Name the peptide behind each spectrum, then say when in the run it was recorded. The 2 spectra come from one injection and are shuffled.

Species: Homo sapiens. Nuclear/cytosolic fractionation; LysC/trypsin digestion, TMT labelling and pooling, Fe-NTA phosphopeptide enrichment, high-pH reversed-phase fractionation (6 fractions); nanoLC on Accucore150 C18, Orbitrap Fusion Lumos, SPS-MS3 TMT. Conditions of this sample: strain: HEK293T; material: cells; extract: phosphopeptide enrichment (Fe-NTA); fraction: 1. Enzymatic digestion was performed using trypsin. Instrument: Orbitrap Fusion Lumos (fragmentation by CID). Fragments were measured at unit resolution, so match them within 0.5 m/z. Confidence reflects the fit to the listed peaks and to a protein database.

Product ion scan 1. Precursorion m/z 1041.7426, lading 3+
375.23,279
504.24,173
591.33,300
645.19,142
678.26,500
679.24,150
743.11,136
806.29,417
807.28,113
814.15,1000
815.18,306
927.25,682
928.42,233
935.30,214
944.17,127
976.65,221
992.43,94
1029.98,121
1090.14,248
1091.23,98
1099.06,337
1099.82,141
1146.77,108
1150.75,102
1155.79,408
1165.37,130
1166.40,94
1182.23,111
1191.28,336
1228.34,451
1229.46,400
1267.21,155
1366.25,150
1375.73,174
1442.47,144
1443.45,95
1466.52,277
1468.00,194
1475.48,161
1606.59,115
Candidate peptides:
1. (+42.01)-M(+15.99)EDT(+79.97)QAIDWDVEEEEETEQSSESLR (99%)
Marked peaks: 375.23: y3 | 504.24: y4 | 591.33: y5 | 678.26: y6 | 806.29: y7 | 935.30: y8 | 1165.37: y10 | 1099.06: y18^2+ | 1155.79: y19^2+ | 1191.28: y20^2+ | 1468.00: y24^2+ | 743.11: b5 | 814.15: b6 | 927.25: b7 | 1228.34: b9 | 1442.47: b11 | 1267.21: b20^2+ | 1475.48: b24^2+ | 645.19: b5-H3PO4 | 1466.52: b24-H2O^2+ or b24-NH3^2+ | 679.24: y6 13C | 807.28: y7 13C | 815.18: b6 13C | 928.42: b7 13C | 1166.40: y10 13C | 1229.46: b9 13C | 1443.45: b11 13C
Elution time: 85.8 minutes

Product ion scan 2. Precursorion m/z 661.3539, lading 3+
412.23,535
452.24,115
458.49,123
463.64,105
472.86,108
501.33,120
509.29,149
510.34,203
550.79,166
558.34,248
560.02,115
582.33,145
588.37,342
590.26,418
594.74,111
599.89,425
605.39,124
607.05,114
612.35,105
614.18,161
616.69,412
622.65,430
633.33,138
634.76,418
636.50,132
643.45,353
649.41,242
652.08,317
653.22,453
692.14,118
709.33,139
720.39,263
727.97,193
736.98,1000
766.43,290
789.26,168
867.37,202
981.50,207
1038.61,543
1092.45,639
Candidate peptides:
1. (+229.16)-LS(+79.97)PISHGNTIALFFR (99%)
Marked peaks: 582.33: y4 | 653.22: y5 | 766.43: y6 | 867.37: y7 | 981.50: y8 | 1038.61: y9 | 588.37: y10^2+ | 736.98: y13^2+ | 510.34: b2 | 720.39: b4 | 472.86: b6^2+ | 501.33: b7^2+ | 558.34: b8^2+ | 727.97: y13-H2O^2+ | 412.23: b2-H3PO4 | 709.33: b5-H3PO4 | 560.02: b9-H3PO4^2+ | 599.89: b9-H2O^2+ | 616.69: b10-H3PO4^2+ | 652.08: b11-H3PO4^2+ | 452.24: b7-H3PO4^2+ or y3-NH3 | 509.29: b3-H3PO4 or b8-H3PO4^2+
Elution time: 110.4 minutes